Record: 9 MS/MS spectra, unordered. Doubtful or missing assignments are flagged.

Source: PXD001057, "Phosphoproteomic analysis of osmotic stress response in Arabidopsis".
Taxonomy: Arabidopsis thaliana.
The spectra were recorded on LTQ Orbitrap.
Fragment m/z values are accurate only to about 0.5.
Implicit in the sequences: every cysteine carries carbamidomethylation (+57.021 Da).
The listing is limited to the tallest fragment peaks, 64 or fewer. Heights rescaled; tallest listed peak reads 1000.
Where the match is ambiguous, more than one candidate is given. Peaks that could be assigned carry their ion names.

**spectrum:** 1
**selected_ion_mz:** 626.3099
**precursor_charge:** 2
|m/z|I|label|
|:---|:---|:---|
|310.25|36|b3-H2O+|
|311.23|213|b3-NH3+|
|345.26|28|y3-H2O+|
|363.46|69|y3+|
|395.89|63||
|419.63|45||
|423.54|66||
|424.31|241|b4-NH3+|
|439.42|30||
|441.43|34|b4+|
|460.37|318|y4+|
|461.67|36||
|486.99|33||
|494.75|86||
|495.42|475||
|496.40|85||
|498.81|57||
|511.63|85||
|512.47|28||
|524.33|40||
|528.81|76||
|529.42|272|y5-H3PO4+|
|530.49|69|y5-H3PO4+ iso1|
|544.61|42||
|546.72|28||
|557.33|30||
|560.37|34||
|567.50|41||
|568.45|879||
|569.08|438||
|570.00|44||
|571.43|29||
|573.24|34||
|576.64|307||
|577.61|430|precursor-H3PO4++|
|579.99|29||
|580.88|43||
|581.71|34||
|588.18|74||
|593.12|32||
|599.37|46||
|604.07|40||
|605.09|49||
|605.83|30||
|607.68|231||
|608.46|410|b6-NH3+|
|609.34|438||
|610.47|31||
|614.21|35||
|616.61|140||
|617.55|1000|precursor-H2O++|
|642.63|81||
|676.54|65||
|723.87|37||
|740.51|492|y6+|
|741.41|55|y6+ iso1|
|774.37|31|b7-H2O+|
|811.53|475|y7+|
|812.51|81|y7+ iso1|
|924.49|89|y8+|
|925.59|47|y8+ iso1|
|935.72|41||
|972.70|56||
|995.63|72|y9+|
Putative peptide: QQALAIS(ph)PTSR [99%]

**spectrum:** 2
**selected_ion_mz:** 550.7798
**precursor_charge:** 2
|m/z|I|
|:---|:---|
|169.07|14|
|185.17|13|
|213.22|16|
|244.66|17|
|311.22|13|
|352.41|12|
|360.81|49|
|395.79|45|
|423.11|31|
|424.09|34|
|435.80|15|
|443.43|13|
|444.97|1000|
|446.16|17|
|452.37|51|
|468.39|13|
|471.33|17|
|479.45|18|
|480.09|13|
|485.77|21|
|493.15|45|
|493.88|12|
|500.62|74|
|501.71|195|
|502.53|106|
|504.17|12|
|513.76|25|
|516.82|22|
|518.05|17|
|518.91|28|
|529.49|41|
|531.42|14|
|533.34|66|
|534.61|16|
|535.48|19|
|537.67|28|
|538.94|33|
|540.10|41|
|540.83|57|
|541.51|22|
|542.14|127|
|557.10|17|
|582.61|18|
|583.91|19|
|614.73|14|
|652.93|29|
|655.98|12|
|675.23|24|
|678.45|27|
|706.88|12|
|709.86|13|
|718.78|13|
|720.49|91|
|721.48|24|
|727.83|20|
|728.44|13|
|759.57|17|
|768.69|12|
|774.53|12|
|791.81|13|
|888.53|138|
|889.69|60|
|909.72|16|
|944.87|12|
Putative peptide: none found

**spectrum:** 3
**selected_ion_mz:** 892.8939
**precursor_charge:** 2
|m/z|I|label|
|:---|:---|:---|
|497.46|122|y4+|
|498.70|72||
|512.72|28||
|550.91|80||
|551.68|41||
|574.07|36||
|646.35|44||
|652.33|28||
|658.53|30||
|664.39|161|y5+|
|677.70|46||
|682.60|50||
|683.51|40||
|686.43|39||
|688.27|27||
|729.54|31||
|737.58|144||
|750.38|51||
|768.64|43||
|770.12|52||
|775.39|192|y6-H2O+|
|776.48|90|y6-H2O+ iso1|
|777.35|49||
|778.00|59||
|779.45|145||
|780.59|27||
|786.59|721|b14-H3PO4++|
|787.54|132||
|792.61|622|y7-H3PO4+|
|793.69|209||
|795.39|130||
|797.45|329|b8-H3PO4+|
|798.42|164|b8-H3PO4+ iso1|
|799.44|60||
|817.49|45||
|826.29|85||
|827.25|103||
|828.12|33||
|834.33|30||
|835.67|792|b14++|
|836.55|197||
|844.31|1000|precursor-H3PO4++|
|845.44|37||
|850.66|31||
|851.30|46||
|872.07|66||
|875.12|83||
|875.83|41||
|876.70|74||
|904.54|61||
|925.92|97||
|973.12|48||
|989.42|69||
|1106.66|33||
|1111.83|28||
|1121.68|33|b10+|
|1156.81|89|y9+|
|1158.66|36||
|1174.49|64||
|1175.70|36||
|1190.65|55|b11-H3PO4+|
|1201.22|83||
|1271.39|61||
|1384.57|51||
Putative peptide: VTSIIDS(ph)VPES(ph)PQRP [90%]

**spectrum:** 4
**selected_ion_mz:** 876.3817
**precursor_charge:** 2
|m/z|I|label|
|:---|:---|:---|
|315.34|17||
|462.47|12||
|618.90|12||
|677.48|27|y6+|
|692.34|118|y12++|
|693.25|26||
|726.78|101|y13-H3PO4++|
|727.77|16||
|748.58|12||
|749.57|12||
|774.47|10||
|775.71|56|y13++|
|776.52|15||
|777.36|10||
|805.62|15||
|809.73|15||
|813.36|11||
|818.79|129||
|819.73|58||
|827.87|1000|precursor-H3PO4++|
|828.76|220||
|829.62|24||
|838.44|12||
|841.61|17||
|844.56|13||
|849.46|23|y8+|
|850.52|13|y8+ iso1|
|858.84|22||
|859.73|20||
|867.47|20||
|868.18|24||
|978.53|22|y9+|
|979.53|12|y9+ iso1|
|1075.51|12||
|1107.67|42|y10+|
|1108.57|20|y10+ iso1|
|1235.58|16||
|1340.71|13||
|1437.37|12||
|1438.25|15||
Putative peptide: SDS(ph)FKEETATNFPAK [90%]; alternatively S(ph)DSFKEETATNFPAK [10%]

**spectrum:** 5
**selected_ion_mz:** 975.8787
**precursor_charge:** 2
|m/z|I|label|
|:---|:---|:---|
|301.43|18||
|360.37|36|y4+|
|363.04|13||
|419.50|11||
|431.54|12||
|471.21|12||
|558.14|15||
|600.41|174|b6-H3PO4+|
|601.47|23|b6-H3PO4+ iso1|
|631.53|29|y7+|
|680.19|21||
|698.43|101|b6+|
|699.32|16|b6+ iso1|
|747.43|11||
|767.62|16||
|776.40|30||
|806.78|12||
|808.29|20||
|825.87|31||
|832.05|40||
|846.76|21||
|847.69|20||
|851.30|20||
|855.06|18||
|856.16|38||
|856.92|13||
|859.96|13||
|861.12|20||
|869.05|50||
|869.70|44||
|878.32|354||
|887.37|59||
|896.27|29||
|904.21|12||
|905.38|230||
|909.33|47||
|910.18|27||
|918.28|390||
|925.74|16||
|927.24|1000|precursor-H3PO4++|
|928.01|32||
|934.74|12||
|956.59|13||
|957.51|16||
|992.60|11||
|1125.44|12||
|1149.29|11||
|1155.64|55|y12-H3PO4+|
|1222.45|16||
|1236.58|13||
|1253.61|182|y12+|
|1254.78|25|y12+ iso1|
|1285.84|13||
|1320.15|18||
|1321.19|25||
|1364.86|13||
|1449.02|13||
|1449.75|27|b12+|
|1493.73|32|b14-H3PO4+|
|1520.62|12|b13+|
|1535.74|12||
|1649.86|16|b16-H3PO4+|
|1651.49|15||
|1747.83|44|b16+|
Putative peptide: SGRT(ph)SEPNS(ph)EDEAAGVGK [60%]; alternatively SGRTS(ph)EPNS(ph)EDEAAGVGK [30%]; alternatively S(ph)GRTSEPNS(ph)EDEAAGVGK [10%]

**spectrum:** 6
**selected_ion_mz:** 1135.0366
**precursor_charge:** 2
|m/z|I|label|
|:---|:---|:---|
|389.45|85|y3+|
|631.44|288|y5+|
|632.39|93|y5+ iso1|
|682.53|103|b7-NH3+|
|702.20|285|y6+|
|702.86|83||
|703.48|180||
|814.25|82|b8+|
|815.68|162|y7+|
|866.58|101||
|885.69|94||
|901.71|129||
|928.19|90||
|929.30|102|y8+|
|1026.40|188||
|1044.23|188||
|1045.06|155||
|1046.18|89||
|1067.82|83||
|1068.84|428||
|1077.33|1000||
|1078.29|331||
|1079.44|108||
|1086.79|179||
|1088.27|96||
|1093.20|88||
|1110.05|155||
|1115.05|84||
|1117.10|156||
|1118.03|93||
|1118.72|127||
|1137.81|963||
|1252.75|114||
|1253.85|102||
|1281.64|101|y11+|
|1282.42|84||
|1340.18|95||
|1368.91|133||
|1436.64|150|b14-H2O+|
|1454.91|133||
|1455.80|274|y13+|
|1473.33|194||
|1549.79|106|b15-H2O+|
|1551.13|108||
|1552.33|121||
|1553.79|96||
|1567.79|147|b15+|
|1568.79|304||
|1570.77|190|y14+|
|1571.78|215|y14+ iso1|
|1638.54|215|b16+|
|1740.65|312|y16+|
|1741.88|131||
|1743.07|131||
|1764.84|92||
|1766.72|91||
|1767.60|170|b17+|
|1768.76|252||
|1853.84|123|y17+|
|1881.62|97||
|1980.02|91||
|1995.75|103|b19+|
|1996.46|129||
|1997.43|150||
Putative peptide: NSTLLGLDSSS(ph)ANNLAELDVR [85%]; alternatively NSTLLGLDSS(ph)SANNLAELDVR [10%]

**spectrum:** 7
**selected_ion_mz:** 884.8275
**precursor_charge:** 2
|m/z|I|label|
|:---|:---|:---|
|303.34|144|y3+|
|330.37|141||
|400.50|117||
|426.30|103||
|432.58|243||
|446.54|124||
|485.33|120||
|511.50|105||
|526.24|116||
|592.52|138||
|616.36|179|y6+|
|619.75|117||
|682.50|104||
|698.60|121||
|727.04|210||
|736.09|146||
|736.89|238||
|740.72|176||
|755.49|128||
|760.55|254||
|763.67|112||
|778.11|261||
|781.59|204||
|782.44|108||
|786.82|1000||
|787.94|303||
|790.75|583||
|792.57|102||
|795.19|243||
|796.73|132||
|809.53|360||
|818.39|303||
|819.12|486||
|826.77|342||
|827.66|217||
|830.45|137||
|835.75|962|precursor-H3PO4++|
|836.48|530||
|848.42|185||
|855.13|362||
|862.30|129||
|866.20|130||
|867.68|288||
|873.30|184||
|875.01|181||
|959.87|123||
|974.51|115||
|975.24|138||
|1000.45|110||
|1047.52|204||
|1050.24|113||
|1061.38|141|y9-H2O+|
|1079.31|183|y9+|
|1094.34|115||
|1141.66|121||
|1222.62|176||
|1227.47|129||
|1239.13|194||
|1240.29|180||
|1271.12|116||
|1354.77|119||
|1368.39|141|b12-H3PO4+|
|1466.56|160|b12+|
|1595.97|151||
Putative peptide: VTTLDCS(ph)ES(ph)PSEAGR [75%]; alternatively VTTLDCSES(ph)PS(ph)EAGR [20%]

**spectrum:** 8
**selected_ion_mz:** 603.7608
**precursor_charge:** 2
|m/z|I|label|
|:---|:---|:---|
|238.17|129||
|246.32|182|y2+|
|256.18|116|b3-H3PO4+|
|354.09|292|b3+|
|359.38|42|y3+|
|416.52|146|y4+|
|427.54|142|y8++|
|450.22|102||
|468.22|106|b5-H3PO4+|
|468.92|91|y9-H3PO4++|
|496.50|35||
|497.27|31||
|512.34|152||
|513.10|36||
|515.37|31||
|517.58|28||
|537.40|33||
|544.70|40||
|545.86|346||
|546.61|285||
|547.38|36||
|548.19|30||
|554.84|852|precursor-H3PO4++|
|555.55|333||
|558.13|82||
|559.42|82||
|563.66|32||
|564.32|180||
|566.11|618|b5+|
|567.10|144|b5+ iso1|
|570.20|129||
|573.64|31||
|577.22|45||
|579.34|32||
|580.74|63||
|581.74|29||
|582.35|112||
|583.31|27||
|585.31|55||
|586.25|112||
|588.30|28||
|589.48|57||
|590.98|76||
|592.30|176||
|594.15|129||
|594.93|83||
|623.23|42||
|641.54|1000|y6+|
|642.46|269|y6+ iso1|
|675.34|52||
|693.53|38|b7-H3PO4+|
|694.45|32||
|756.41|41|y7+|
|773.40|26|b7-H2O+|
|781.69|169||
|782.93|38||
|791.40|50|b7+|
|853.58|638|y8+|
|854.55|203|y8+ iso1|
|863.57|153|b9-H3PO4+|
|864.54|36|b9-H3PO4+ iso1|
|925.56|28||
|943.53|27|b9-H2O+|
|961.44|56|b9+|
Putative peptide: N(deam)GT(ph)PDPQGIAR [99%]

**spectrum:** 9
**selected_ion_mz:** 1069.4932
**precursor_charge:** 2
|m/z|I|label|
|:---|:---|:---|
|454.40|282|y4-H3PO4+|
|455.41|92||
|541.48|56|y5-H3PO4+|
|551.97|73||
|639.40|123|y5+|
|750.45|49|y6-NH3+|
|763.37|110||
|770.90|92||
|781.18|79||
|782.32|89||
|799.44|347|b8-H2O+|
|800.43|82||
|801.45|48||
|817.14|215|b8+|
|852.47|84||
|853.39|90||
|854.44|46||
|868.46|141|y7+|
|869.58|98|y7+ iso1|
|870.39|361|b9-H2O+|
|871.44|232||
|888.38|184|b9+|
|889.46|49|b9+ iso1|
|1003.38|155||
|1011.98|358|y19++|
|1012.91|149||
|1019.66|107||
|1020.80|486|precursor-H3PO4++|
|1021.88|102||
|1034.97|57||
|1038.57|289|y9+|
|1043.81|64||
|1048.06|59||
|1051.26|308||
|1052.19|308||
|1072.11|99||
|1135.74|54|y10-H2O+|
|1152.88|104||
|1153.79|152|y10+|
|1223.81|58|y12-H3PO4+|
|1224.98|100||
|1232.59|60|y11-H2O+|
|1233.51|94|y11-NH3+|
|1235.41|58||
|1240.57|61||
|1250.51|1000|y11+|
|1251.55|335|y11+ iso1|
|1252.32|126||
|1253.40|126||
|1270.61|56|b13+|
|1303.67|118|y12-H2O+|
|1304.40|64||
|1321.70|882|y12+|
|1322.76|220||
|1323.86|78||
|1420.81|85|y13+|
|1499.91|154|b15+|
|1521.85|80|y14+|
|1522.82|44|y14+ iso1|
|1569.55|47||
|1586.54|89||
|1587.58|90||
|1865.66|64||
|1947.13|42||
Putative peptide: N(deam)GTQNTTVAPDGLTQSPS(ph)LR [75%]; alternatively NGTQN(deam)TTVAPDGLTQSPS(ph)LR [15%]; alternatively NGTQ(deam)NTTVAPDGLTQSPS(ph)LR [5%]